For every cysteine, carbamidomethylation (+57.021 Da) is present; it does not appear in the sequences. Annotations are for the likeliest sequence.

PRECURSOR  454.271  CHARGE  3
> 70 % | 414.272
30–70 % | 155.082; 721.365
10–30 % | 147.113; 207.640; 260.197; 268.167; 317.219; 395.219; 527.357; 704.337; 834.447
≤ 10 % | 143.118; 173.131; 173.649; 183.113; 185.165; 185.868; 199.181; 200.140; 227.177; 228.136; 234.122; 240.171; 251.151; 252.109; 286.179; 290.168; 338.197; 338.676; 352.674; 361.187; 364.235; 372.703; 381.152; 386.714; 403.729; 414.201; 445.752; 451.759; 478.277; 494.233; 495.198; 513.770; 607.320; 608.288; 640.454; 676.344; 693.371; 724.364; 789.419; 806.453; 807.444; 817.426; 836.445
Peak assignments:
- y1, 147.113
- y2, 260.197
- y3, 317.219
- y4, 414.272
- y4^2, 207.640
- y5, 527.357
- b2, 227.177
- b3, 364.235
- b4, 478.277
- b5, 607.320
- b6, 721.365
- b6^2, 361.187
- b7, 834.447
- b6-NH3, 704.337
- b6-NH3^2, 352.674
- b7-NH3, 817.426
- a2, 199.181
- a6, 693.371
- a7, 806.453
- internal PG, 155.082
- internal NI-CO, 200.140
- internal NI, 228.136
- internal LH, 251.151
- internal HN, 252.109
- internal IPG, 268.167
- internal HNE, 381.152
- internal HNEN, 495.198
Proposed sequence: LLHNENIIPGIK
P(correct): 99%
Modified residues: none
Chemical formula: C62H105N17O17
Theoretical neutral mass: 1359.7874 Da
Matched intensity: 79%
Backbone bonds with an ion: 10 of 11
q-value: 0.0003
Termini: one end was not made by the enzyme
Order not fixed by the main ion series: none

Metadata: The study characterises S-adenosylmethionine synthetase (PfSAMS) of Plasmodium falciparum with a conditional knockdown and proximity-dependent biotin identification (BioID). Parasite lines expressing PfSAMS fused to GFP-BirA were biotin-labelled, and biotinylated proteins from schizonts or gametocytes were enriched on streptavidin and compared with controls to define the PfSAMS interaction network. The digestion used trypsin. Ions fragmented via HCD.